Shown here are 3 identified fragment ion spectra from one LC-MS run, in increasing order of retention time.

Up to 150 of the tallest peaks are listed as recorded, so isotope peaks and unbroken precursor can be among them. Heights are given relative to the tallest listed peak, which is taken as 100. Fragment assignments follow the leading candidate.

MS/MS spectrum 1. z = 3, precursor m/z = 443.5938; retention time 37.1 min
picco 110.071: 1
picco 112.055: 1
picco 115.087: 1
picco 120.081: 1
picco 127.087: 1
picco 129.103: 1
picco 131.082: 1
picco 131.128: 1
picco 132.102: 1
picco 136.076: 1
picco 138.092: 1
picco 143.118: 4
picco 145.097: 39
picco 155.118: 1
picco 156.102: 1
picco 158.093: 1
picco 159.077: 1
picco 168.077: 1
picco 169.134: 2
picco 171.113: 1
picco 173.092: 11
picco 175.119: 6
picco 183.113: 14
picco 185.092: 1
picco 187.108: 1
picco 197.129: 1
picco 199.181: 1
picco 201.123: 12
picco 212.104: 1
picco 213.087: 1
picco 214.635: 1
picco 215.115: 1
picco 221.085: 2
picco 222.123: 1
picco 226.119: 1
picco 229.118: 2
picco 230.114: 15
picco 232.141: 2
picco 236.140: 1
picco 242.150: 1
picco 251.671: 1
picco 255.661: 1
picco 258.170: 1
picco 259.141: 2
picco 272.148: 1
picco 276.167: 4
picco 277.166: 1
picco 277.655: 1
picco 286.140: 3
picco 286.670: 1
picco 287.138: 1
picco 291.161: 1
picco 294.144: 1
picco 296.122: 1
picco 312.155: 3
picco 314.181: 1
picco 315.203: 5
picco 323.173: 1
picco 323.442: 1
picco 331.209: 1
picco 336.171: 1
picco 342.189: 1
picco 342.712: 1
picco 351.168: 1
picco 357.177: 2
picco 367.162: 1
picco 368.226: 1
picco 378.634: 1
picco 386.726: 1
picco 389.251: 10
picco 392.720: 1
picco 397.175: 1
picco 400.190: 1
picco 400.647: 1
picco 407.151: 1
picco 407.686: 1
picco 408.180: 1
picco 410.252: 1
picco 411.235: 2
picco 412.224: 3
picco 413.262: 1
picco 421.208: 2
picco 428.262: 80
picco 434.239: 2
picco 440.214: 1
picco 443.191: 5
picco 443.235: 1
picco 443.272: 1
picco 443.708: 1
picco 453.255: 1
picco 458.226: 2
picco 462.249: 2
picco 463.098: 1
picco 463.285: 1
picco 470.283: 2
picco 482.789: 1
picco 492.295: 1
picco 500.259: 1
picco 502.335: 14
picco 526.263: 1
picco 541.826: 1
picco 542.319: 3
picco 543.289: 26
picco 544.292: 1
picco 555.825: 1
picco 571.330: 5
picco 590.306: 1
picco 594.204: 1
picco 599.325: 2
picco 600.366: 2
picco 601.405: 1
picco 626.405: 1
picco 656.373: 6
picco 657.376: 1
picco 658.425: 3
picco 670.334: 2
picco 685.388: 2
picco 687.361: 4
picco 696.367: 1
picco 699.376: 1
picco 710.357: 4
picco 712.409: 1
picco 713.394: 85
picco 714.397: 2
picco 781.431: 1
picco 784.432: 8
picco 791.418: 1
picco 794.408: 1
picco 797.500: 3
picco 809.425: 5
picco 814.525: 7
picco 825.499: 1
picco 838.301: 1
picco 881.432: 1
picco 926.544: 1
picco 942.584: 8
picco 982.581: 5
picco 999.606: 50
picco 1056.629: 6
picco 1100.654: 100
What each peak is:
131.08  int TG-CO
158.09  y1-NH3
159.08  int TG
175.12  y1
201.12  a2
229.12  b2
251.67  y4 2+
259.14  y2-NH3
276.17  y2
312.16  b3-H2O
342.19  int GQR
389.25  y3
443.24  int TGQR
462.25  b9-NH3 2+
463.29  y8-NH3 2+
502.34  y4
541.83  y10-H2O 2+
542.32  y10-NH3 2+
600.37  y11 2+
601.41  y5
658.43  y6
710.36  b7-H2O
797.50  y7-NH3
809.43  b8-H2O
814.53  y7
942.58  y8
982.58  y9-NH3
999.61  y9
1100.65  y10
Proposed peptide: EVTGQRGVIITR - 99%
Modifications: none | Elemental formula: C56H101N19O18 | Precursor mass error: +1.8 ppm | Source protein: Probable maltase-glucoamylase 2 (MGAM2, Q2M2H8) | Observed mass: 1327.760 Da
Likely also present: TAGLDPVGR/2 at m/z 443.24, with b2 173.09, b3 230.11, y2 232.14, y3 331.21, y4 428.26, b5 458.23, y5 543.29, y6 656.37, y7 713.39, y8 784.43

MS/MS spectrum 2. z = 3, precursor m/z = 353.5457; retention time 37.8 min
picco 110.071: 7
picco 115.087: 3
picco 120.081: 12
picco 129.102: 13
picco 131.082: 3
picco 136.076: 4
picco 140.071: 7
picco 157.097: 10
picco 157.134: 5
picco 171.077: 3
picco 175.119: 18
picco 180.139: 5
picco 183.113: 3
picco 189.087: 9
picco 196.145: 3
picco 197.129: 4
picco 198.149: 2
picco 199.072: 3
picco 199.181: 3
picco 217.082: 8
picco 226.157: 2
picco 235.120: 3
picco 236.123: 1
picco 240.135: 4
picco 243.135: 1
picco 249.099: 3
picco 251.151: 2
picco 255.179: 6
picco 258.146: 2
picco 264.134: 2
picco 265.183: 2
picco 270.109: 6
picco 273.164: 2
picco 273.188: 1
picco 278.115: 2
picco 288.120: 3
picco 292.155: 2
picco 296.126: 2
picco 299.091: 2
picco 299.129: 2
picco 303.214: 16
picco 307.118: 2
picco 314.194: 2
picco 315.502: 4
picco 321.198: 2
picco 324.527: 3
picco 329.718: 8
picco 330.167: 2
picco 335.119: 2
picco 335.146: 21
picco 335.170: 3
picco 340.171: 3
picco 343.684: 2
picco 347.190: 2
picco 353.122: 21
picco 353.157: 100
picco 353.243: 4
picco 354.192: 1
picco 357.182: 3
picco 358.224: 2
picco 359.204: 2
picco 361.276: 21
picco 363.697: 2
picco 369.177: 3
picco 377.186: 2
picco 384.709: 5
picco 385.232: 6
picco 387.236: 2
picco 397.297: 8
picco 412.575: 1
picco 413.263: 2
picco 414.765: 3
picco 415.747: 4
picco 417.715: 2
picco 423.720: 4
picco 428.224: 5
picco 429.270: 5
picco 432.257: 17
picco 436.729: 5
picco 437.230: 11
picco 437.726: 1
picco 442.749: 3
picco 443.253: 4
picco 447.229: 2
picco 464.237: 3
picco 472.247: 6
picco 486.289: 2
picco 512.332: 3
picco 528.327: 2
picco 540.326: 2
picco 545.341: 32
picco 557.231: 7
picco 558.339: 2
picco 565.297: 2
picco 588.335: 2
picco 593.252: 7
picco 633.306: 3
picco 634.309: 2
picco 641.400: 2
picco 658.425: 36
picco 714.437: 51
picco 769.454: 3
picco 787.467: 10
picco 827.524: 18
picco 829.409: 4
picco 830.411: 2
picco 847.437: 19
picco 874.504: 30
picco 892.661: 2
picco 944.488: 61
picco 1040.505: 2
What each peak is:
157.13  a2
175.12  y1
270.11  int ASE-H2O
288.12  int ASE
303.21  y2
329.72  y5 2+
330.17  int SEL
385.23  y6-H2O 2+
432.26  y3
443.25  int SELI
545.34  y4
641.40  y5-NH3
658.43  y5
769.45  y6-H2O
787.47  y6
874.50  y7
Proposed peptide: IASELIEKR - 99%
Modifications: none | Elemental formula: C46H83N13O15 | Precursor mass error: +2.0 ppm | Source protein: Myeloid differentiation primary response protein MyD88 (MYD88, Q99836) | Observed mass: 1057.615 Da

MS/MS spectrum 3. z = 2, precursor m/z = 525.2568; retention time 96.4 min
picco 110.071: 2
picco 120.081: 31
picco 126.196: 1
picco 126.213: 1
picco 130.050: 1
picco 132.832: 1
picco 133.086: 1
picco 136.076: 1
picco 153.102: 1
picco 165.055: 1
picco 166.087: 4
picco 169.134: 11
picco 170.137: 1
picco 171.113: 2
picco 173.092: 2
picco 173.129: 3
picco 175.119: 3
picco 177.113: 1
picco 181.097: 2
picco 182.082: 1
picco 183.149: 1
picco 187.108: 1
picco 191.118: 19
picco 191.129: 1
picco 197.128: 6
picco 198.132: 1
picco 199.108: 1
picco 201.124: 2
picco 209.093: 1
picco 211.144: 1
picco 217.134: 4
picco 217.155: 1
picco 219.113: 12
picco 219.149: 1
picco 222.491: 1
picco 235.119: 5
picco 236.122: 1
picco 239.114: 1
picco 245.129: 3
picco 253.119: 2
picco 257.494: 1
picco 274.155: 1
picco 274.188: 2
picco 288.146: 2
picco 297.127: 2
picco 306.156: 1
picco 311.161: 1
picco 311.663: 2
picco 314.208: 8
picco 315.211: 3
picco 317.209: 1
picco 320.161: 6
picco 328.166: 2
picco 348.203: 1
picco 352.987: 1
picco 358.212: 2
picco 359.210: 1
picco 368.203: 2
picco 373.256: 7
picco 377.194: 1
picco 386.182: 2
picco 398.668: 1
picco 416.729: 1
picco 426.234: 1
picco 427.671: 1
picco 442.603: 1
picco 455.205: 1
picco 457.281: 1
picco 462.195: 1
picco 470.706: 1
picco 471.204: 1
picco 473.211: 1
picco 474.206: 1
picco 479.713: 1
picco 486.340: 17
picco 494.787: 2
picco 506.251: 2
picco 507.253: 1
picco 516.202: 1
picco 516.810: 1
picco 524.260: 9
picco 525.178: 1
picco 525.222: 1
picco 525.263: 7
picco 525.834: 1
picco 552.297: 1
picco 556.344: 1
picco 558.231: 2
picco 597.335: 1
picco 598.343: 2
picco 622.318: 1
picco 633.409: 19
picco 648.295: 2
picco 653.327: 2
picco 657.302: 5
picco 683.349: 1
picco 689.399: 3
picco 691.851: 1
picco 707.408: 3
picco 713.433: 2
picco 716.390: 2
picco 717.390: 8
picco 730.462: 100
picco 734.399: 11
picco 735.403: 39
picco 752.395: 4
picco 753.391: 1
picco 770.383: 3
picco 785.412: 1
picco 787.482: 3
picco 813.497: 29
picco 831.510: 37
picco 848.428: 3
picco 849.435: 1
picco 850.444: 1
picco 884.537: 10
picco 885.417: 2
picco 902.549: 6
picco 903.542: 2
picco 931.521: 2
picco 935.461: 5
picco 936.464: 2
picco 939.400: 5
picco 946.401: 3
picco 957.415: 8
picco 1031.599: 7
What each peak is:
110.07  imm. H
120.08  imm. F
166.09  y1
239.11  b2
386.18  b3
558.23  b5
657.30  b6
770.38  b7
Proposed peptide: THFGDVLNF - 90%
Modifications: none | Elemental formula: C49H68N12O14 | Precursor mass error: +1.2 ppm | Source protein: BTB/POZ domain-containing protein KCTD7 (KCTD7, Q96MP8) | Observed mass: 1048.499 Da
Likely also present: FATPFLVVR/2 at m/z 525.31, with y1 175.12, b2 219.11, y2 274.19, b3 320.16, y3 373.26, y4 486.34, y5 633.41, y6 730.46, y7 831.51, y8 902.55

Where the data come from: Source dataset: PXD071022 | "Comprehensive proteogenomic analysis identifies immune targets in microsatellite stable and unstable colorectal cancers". Sample organism: Homo sapiens. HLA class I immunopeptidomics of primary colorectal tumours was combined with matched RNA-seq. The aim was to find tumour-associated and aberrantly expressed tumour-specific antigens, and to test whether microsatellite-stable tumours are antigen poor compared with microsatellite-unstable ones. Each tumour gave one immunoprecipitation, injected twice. Sample conditions: material: primary tumor tissue (colon); clinical group: colorectal adenocarcinoma; extract: HLA class I peptides (W6/32 immunoprecipitation). Was there a digestion step? No, the peptides were measured without protease treatment. Acquisition instrument: Orbitrap Ascend.